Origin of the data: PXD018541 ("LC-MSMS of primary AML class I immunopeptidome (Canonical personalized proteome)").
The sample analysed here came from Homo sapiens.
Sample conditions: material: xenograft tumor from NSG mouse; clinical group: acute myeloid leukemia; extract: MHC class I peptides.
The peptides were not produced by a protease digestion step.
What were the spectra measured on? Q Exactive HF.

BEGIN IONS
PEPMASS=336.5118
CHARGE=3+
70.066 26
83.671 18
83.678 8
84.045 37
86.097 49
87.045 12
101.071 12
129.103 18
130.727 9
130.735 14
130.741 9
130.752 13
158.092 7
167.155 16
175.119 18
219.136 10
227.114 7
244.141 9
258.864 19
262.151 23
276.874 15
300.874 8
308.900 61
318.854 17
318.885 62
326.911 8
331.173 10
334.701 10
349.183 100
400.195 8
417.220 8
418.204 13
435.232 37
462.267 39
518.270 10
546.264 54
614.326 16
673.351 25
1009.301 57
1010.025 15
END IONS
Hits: {"SRSSQLSSR": "99%"}
Formula: C38H70N16O16
Bond coverage: 7 of 8
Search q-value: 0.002
Source protein: Inner centromere protein (INCENP, Q9NQS7)
Location: 91-99
Taxon: Homo sapiens
Observed mass: 1006.514 Da
Residues the ladder does not order: S1-R2
Labelled peaks:
y3: 349.18
b5: 546.26
Imm-L/I: 86.10
y4: 462.27
Imm-Q-NH3: 84.05
y2: 262.15
y1: 175.12
b4: 418.20
Imm-Q: 101.07
b3: 331.17
a5: 518.27
b2: 244.14
b4-H2O: 400.20
b2-NH3: 227.11
y1-NH3: 158.09